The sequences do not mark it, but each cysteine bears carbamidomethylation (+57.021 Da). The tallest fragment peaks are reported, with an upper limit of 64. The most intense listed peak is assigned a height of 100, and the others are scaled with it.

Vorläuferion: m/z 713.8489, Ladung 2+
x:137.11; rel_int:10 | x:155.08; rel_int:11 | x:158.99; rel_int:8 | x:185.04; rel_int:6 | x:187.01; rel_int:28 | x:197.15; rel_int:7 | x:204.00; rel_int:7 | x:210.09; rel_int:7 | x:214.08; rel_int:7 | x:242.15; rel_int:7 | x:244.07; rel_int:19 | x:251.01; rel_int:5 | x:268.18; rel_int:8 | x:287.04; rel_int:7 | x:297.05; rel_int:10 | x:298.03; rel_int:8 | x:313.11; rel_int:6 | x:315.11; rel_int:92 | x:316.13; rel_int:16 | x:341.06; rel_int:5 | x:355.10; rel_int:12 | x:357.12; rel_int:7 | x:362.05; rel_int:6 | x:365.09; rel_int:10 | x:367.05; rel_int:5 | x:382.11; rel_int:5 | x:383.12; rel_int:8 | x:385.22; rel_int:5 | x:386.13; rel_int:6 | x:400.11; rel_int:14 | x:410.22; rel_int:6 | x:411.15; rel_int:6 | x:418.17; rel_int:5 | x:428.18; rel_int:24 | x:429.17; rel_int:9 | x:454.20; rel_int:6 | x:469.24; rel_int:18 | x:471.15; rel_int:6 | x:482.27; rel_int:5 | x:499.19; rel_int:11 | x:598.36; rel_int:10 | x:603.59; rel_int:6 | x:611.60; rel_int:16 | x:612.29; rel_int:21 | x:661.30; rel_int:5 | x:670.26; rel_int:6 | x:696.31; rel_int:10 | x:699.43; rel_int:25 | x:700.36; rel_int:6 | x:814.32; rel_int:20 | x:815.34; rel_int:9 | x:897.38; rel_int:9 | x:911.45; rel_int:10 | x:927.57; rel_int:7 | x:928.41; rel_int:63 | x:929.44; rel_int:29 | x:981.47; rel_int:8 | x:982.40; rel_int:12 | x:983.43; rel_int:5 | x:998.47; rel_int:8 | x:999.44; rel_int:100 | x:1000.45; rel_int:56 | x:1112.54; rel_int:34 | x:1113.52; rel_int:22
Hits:
- ADQLANDTENSLK(+8.01) 60%
- ADQLANDTENSIK(+8.01) 35%
Leucine and isoleucine cannot be told apart here.
Neutral mass: 1425.683 Da
Matched peaks for the leading candidate:
155.08 y1
268.18 y2
355.10 y3
469.24 y4
598.36 y5
699.43 y6
814.32 y7
928.41 y8
999.44 y9
1112.54 y10
187.01 b2
315.11 b3
428.18 b4
499.19 b5
137.11 y1-H2O
911.45 y8-NH3
981.47 y9-H2O
982.40 y9-NH3
297.05 b3-H2O
410.22 b4-H2O
411.15 b4-NH3
482.27 b5-NH3
158.99 a2
287.04 a3
400.11 a4
471.15 a5
429.17 b4 iso1
815.34 y7 iso1
929.44 y8 iso1
983.43 y9-NH3 iso1
1000.45 y9 iso1
1113.52 y10 iso1

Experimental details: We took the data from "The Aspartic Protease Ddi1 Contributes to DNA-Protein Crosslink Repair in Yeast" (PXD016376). Source species: Saccharomyces cerevisiae. Experimental condition: material: chromatin fraction. The protease used was trypsin. Fragmentation by HCD; spectra measured on Orbitrap Fusion. Low-resolution MS/MS; allow 0.5 m/z on fragment masses.